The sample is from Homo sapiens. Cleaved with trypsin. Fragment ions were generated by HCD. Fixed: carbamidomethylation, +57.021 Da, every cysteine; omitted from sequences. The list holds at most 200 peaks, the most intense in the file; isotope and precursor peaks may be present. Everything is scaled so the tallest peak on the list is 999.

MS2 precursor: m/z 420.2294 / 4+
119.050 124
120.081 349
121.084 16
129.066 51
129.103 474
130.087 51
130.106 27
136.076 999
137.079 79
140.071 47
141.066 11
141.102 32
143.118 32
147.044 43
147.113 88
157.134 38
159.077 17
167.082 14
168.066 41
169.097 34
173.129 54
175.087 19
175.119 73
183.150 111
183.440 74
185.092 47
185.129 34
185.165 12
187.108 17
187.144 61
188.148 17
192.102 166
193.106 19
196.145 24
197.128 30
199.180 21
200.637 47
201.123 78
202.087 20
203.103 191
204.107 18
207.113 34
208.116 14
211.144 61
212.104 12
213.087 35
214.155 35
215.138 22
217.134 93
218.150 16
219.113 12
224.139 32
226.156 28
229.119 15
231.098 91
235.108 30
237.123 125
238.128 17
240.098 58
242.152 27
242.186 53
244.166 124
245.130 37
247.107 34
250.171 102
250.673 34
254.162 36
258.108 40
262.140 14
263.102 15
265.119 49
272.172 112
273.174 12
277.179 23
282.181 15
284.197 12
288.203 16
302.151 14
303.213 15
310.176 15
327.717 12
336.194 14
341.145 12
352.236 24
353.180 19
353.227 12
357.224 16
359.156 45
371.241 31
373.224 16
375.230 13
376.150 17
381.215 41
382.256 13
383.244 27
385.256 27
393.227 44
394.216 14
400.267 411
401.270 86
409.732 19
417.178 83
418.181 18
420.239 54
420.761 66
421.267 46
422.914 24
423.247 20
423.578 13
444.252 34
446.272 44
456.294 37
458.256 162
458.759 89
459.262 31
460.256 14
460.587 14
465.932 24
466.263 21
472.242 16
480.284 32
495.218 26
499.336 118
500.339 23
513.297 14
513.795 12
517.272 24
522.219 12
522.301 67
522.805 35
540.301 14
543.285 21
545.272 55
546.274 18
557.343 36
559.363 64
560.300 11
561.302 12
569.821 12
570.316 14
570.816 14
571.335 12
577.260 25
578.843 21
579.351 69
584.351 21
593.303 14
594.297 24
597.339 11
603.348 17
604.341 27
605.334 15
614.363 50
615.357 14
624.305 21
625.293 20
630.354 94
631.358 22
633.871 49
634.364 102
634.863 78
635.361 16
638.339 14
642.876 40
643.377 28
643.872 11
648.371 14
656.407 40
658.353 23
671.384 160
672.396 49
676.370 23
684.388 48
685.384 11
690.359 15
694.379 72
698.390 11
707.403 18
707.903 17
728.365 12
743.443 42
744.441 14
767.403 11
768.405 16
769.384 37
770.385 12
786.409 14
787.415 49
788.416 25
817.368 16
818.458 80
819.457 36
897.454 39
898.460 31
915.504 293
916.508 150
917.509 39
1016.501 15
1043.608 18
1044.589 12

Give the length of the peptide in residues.
14 amino acid residues.

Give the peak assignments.
mz,ion
147.11,y1
303.21,y2
400.27,y3
200.64,y3++
499.34,y4
250.17,y4++
614.36,y5
671.38,y6
336.19,y6++
818.46,y7
409.73,y7++
915.50,y8
458.26,y8++
1043.61,y9
522.30,y9++
578.84,y10++
642.88,y11++
707.40,y12++
265.12,b2
522.22,b4
129.10,y1-H2O
130.09,y1-NH3
382.26,y3-H2O
383.24,y3-NH3
597.34,y5-NH3
513.30,y9-H2O++
633.87,y11-H2O++
634.36,y11-NH3++
698.39,y12-H2O++
247.11,b2-H2O
376.15,b3-H2O
237.12,a2
197.13,internal VP
203.10,internal TE-CO
213.09,internal TE-H2O
214.16,internal QL-CO
217.13,internal PF-CO
226.16,internal KP
231.10,internal TE
240.10,internal EQ-H2O
242.15,internal QL
242.19,internal LK
245.13,internal PF
254.16,internal PR
258.11,internal EQ
302.15,internal PFG
341.15,internal TEQ-H2O
353.23,internal VPR
359.16,internal TEQ
373.22,internal KPF
417.18,internal PFGD
472.24,internal TEQL
120.08,imm(F)
136.08,imm(Y)
121.08,imm(F) iso1
130.11,y1-H2O iso1
137.08,imm(Y) iso1
204.11,internal TE-CO iso1
238.13,a2 iso1
250.67,y4++ iso1
401.27,y3 iso1
418.18,internal PFGD iso1
458.76,y8++ iso1
459.26,y8++ iso2
500.34,y4 iso1
513.80,y9-H2O++ iso1
522.81,y9++ iso1
634.86,y11-NH3++ iso1
635.36,y11-NH3++ iso2
643.38,y11++ iso1
707.90,y12++ iso1
819.46,y7 iso1
916.51,y8 iso1
917.51,y8 iso2

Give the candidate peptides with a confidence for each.
YTEQLKPFGDVPRK
Chance of being right: 99%

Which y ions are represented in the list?
y1, y2, y3, y4, y5, y6, y7, y8, y9, y10, y11 and y12.